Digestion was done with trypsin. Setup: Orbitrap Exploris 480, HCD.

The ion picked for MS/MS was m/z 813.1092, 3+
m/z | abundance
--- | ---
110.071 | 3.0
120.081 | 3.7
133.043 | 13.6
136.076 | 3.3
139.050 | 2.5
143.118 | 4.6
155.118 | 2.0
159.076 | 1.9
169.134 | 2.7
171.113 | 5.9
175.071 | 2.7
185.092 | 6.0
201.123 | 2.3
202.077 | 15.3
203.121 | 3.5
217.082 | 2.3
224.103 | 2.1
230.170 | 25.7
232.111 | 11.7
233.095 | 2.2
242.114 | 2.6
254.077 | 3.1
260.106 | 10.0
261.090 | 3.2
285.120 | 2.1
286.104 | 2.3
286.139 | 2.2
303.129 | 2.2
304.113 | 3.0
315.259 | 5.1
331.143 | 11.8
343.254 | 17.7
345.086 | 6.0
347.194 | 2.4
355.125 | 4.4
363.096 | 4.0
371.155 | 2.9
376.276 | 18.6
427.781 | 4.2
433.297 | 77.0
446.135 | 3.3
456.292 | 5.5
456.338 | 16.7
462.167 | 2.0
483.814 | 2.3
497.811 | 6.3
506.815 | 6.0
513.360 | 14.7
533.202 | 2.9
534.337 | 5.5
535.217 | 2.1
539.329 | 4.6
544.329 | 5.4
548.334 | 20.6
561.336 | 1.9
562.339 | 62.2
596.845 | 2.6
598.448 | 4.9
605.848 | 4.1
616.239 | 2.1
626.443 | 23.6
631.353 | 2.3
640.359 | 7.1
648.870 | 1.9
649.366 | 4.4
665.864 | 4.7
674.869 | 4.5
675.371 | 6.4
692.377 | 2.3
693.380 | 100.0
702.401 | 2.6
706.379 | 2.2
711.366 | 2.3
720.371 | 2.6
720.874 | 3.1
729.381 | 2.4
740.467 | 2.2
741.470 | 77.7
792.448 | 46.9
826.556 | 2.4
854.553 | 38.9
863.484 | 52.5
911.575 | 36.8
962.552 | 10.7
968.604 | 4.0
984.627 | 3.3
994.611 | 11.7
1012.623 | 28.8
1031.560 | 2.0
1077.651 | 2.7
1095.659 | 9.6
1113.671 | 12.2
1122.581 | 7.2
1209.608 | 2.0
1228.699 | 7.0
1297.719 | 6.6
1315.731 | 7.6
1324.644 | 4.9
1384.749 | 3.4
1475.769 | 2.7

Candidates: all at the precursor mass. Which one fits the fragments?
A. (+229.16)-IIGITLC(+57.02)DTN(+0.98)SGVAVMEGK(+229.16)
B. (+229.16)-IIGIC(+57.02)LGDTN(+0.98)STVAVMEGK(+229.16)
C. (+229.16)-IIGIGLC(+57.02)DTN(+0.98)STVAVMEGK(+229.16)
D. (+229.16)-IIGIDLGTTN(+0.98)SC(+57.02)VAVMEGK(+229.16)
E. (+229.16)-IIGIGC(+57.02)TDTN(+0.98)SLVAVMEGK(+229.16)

Final answer: D, (+229.16)-IIGIDLGTTN(+0.98)SC(+57.02)VAVMEGK(+229.16).

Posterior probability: 0.99
Fragment annotation: imm C(cam) 133.043; internal IG-CO 143.118; internal GT 159.076; internal IG 171.113; internal TN(+0.98) 217.082; cleaved tag 230.170; internal C(+57.02)V-CO 232.111; internal ME-CO 233.095; internal C(+57.02)V 260.106; internal ME 261.090; internal TN(+0.98)S-H2O 286.104; internal GID 286.139; internal TN(+0.98)S 304.113; a(1)+ 315.259; internal C(+57.02)VA 331.143; b(1)+ 343.254; internal N(+0.98)SC(+57.02)-H2O 345.086; y(4)++ 347.194; internal N(+0.98)SC(+57.02) 363.096; y(1)+ 376.276; y(2)+ 433.297; b(2)+ 456.338; internal N(+0.98)SC(+57.02)V 462.167; b(3)+ 513.360; y(3)-H2O+ 544.329; y(3)+ 562.339; a(4)+ 598.448; b(4)+ 626.443; y(4)-H2O+ 675.371; y(4)+ 693.380; b(5)+ 741.470; y(5)+ 792.448; a(6)+ 826.556; b(6)+ 854.553; y(6)+ 863.484; b(7)+ 911.575; y(7)+ 962.552; a(8)+ 984.627; b(8)-H2O+ 994.611; b(8)+ 1012.623; b(9)-H2O+ 1095.659; b(9)+ 1113.671; y(8)+ 1122.581; y(9)+ 1209.608; b(10)+ 1228.699; b(11)-H2O+ 1297.719; b(11)+ 1315.731; y(10)+ 1324.644; b(12)+ 1475.769